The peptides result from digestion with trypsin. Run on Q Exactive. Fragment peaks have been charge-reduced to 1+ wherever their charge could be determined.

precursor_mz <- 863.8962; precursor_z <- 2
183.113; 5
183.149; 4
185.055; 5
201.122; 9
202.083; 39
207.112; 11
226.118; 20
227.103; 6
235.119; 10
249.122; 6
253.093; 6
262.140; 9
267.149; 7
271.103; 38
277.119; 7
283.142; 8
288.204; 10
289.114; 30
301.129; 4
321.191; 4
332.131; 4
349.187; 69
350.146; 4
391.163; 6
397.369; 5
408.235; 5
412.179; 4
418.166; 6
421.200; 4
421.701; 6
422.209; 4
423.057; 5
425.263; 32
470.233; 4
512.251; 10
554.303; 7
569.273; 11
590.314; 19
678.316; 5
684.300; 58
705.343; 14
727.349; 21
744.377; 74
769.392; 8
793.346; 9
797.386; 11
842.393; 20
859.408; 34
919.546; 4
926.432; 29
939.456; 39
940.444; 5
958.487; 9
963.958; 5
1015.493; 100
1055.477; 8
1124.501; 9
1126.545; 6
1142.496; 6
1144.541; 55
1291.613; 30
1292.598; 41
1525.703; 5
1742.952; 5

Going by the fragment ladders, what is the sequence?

At charge 2+, a precursor m/z of 863.8962 gives a neutral mass of 1725.778 Da.

From a start of water plus a proton (19.018), the y ions read from the C-terminal end:
y2 288.204: +269.186 = a gap, perhaps L/I + R
y3 425.263: +137.059 = H
y4 554.303: +129.040 = E
y5 744.377: +190.074 = W(+3.99)
y6 859.408: +115.031 = D
y7 958.487: +99.079 = V
y8 1015.493: +57.006 = G
y9 1144.541: +129.048 = E
y10 1291.613: +147.072 = F
y12 1525.703: +234.090 = a gap, perhaps A + Y, or F + S
Final y -> MH+: 201.08 = a gap, perhaps N + S

Take a proton (1.007) as the start and read the b series from the N-terminus:
b2 202.083: +201.076 = a gap, perhaps N + S
b3 289.114: +87.031 = S

b 289.114 plus y 1291.613 differs from the neutral mass plus two protons by 147.07 = F

Partial sequence: (201.076 Da)SFFEGVDW[Trp->Kynurenin]EH(269.186 Da).

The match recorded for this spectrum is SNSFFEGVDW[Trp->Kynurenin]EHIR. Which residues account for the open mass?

The gap of 201.076 is SN, calculated 201.075.
The gap of 269.186 is IR, calculated 269.185.
The whole peptide comes to 1725.775 Da, against 1725.778 measured.

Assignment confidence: good, 90%
Fragment matches:
- 288.20: y2
- 425.26: y3
- 554.30: y4
- 744.38: y5
- 859.41: y6
- 958.49: y7
- 1015.49: y8
- 1144.54: y9
- 1291.61: y10
- 1525.70: y12
- 202.08: b2
- 289.11: b3
- 408.24: y3-NH3
- 727.35: y5-NH3
- 842.39: y6-NH3
- 1126.55: y9-H2O
- 185.06: b2-NH3
- 271.10: b3-H2O
- 418.17: b4-H2O
- 249.12: internal FE-CO
- 277.12: internal FE